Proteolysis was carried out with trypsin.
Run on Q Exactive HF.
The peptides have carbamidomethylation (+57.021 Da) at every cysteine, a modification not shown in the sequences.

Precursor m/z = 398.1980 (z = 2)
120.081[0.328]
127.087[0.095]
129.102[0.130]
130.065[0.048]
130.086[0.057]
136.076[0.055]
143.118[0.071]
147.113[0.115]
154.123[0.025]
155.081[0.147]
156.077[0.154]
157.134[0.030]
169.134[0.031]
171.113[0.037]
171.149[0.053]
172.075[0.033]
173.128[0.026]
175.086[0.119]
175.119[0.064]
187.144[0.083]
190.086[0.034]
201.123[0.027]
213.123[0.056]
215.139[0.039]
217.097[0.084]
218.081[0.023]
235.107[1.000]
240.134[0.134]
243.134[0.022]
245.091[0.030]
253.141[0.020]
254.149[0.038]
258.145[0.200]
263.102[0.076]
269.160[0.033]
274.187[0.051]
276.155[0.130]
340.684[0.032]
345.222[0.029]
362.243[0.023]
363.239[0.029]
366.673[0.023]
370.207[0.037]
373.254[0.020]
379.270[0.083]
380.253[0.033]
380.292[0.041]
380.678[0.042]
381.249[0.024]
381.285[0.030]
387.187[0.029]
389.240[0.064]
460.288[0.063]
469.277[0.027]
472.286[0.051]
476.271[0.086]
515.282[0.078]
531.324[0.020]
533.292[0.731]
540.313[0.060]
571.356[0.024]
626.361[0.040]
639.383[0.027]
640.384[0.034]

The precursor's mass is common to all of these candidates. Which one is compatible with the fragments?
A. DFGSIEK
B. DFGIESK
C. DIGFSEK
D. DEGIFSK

A, i.e. DFGSIEK. How many b and y ions does each candidate match? 7 for A, 5 for B, 3 for C and 2 for D.

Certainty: firm, 99%
Explained peaks:
  147.113 y1
  276.155 y2
  389.240 y3
  476.271 y4
  533.292 y5
  340.684 y6++
  263.102 b2
  129.102 y1-H2O
  130.086 y1-NH3
  258.145 y2-H2O
  515.282 y5-H2O
  245.091 b2-H2O
  235.107 a2
  173.128 int(SI-CO)
  201.123 int(SI)
  215.139 int(IE-CO)
  243.134 int(IE)
  387.187 int(GSIE)
  120.081 immonium F